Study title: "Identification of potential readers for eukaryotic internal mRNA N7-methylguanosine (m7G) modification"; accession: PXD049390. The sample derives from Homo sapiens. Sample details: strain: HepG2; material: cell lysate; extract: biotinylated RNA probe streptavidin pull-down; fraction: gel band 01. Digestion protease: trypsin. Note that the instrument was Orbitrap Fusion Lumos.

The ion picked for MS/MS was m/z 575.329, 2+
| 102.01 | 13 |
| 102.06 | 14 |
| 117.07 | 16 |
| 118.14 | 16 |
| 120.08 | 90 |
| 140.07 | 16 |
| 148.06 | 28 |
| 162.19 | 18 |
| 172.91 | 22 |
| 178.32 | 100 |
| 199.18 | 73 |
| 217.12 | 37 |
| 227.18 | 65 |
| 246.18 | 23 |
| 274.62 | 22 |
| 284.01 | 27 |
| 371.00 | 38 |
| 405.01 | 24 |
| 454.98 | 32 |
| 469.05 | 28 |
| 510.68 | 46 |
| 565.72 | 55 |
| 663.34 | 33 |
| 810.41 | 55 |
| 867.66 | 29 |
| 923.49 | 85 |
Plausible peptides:
* IIIFSSGGEVK (probable)
Formula: C53H88N12O16
Share of listed intensity explained: 44%
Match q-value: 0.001
Source protein: E3 ubiquitin-protein ligase TTC3 (TTC3, P53804)
Position in protein: 725-735
Taxon: Homo sapiens
Annotated peaks:
y2 +VK 246.18
y7 663.34
y8 +F 810.41
y9 +I 923.49
b2 +II 227.18
a2 199.18
Imm-E 102.06
Imm-F 120.08